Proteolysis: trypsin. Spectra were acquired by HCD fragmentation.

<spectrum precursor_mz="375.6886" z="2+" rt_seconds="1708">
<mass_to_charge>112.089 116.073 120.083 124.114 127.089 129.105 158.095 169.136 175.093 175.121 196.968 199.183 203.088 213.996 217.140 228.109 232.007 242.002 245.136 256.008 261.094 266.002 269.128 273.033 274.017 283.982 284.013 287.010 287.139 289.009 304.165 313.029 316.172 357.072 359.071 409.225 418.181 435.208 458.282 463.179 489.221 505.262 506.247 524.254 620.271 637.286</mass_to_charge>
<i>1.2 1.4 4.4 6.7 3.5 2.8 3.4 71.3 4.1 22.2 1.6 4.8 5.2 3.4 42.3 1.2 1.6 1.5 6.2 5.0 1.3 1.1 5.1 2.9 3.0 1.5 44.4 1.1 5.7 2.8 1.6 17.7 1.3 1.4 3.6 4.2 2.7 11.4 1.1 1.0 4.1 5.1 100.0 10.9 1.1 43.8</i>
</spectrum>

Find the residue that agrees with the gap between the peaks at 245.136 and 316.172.
That is a gap of 71.036, so it matches alanine (A) (residue mass 71.037).

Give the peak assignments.
imm(R-NH3) at 112.09 | y1-NH3 at 158.10 | internal MA-CO at 175.09 | y1 at 175.12 | internal MA at 203.09 | a2 at 217.14 | b2 at 245.14 | internal MQ(deam) at 261.09 | y2-NH3 at 287.14 | y2 at 304.17 | b3 at 316.17 | y3-NH3 at 418.18 | y3 at 435.21 | y4-NH3 at 489.22 | y4 at 506.25 | y5 at 637.29

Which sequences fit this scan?
LMAMQ(deam)R
Posterior probability: 0.99
Alternatives: none in contention

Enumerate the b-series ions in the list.
b2 and b3.

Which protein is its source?
Heterogeneous nuclear ribonucleoprotein H (HNRNPH1, P31943), residues 201 to 206; number of other genes with the same peptide: 1.

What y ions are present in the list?
y1, y2, y3, y4 and y5.